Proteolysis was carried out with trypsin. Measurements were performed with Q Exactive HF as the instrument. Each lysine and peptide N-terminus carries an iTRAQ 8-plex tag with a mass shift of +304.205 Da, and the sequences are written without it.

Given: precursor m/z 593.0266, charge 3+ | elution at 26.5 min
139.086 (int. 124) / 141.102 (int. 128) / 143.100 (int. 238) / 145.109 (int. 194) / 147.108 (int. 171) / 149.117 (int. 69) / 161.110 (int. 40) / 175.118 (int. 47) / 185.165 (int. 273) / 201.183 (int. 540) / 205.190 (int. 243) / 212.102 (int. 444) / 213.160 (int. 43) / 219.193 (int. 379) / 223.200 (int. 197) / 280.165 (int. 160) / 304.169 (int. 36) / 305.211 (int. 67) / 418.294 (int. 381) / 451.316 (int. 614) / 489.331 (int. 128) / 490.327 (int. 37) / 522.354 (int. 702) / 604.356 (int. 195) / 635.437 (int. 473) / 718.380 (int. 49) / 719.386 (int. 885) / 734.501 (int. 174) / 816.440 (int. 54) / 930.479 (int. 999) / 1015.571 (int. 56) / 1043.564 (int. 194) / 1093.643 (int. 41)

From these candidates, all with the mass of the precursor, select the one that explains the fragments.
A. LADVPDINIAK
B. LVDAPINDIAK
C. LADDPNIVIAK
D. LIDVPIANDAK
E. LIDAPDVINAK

C
Count of matched b and y ions: 6 for A, 4 for B, 11 for C, 3 for D and 3 for E.

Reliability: confident, 99%
Matched peaks:
mz,ion
185.165,IV-CO internal
212.102,PN internal
213.160,IV internal
305.211,tag ion
418.294,b1
451.316,y1
489.331,b2
522.354,y2
604.356,b3
635.437,y3
719.386,b4
734.501,y4
816.440,b5
930.479,b6
1015.571,a7
1043.564,b7